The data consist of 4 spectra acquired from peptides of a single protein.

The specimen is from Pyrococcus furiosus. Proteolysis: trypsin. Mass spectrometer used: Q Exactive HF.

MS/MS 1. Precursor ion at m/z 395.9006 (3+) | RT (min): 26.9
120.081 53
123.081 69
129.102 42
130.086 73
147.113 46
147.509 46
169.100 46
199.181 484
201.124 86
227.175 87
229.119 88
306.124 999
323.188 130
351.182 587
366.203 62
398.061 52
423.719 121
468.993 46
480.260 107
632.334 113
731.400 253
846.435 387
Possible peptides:
* ILLDVAREEK (0.99)
Annotation:
* 129.102 = y1-H2O
* 130.086 = y1-NH3
* 147.113 = y1
* 199.181 = a2
* 201.124 = internal LD-CO
* 227.175 = b2
* 229.119 = internal LD
* 366.203 = y6++
* 423.719 = y7++
* 480.260 = y8++
* 632.334 = y5
* 731.400 = y6
* 846.435 = y7

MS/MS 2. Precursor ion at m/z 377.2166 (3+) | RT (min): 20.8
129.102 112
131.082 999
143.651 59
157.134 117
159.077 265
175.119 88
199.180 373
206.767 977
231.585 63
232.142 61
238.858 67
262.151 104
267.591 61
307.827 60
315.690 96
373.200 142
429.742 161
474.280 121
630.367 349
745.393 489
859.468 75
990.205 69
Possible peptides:
* SALLDGVNKGR (0.99)
Annotation:
* 131.082 = a2
* 159.077 = b2
* 175.119 = y1
* 232.142 = y2
* 315.690 = y6++
* 373.200 = y7++
* 429.742 = y8++
* 474.280 = y4
* 630.367 = y6
* 745.393 = y7

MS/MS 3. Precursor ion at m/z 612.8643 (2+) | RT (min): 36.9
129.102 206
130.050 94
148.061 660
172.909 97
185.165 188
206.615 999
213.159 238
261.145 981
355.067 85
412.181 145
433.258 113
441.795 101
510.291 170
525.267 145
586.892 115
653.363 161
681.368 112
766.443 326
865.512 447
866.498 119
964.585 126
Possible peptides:
* IKNPEAIVVLE (0.99)
Annotation:
* 130.050 = y1-H2O
* 148.061 = y1
* 185.165 = internal IV-CO
* 213.159 = internal IV
* 261.145 = y2
* 412.181 = internal NPEA
* 433.258 = b8++
* 510.291 = internal PEAIV
* 653.363 = b6
* 766.443 = b7
* 865.512 = b8
* 964.585 = b9

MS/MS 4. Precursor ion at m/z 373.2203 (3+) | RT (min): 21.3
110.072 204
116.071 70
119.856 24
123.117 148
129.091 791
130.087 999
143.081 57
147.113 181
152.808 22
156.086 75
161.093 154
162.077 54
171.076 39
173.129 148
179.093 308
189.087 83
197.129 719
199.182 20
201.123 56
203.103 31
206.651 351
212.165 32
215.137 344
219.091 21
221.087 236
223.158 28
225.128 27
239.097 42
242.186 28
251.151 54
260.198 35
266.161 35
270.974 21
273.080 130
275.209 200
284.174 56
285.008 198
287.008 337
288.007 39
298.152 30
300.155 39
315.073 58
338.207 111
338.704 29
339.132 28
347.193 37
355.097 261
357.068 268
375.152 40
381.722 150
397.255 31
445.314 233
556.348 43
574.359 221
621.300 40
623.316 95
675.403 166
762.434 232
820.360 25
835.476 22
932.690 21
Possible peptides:
* EILSTEGIKK (0.99)
Annotation:
* 130.087 = y1-NH3
* 147.113 = y1
* 215.137 = a2
* 223.158 = y4++
* 225.128 = b2-H2O
* 275.209 = y2
* 300.155 = internal EGI
* 338.207 = y6++
* 375.152 = internal STEG
* 381.722 = y7++
* 445.314 = y4
* 556.348 = y5-H2O
* 574.359 = y5
* 675.403 = y6
* 762.434 = y7

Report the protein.
Ferritin-like-encapsulin shell fusion protein (enc, Q8U1L4).

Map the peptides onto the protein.
ILLDVAREEK (53-62), SALLDGVNKGR (118-128), EILSTEGIKK (207-216), IKNPEAIVVLE (335-345).

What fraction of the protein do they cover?
They account for 42 of the protein's 345 residues (12%).